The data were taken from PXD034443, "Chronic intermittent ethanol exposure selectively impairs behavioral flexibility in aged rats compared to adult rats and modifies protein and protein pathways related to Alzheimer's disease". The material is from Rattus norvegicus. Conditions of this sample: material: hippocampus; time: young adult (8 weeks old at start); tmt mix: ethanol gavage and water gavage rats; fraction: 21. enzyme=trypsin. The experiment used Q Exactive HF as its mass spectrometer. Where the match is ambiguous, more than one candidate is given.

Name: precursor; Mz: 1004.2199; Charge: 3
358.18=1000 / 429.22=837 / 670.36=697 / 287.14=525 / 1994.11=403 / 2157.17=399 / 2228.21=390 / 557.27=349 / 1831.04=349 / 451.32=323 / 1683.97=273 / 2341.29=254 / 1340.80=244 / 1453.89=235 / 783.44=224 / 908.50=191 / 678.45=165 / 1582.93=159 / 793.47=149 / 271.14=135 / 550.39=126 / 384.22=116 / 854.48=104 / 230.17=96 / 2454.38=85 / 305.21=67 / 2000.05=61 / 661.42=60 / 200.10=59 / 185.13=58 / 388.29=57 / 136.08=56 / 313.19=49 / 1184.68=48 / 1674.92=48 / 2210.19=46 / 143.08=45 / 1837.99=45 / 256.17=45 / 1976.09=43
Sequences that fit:
* (ac)-MIAAQLLAYYFTELK(tmtpro)DDQVK(tmtpro): firm, 99%
Chemical formula: C127[13C]14H222N26[15N]4O39S
Mass error: -0.1 ppm
Residues the ladder does not order: M1-I2
Peak annotations:
- 451.32: y1
- 550.39: y2
- 678.45: y3
- 793.47: y4
- 908.50: y5
- 1340.80: y6
- 1453.89: y7
- 1582.93: y8
- 1683.97: y9
- 1831.04: y10
- 1994.11: y11
- 2157.17: y12
- 2228.21: y13
- 2341.29: y14
- 2454.38: y15
- 287.14: b2
- 358.18: b3
- 429.22: b4
- 557.27: b5
- 670.36: b6
- 783.44: b7
- 854.48: b8
- 661.42: y3-17
- 1976.09: y11-18
- 2210.19: y13-18
- 143.08: internal-AA
- 185.13: internal-IA
- 200.10: internal-AQ
- 256.17: internal-IAA
- 271.14: internal-AAQ
- 313.19: internal-AQL
- 384.22: internal-IAAQ
- 136.08: imm Y
- 305.21: cleaved tag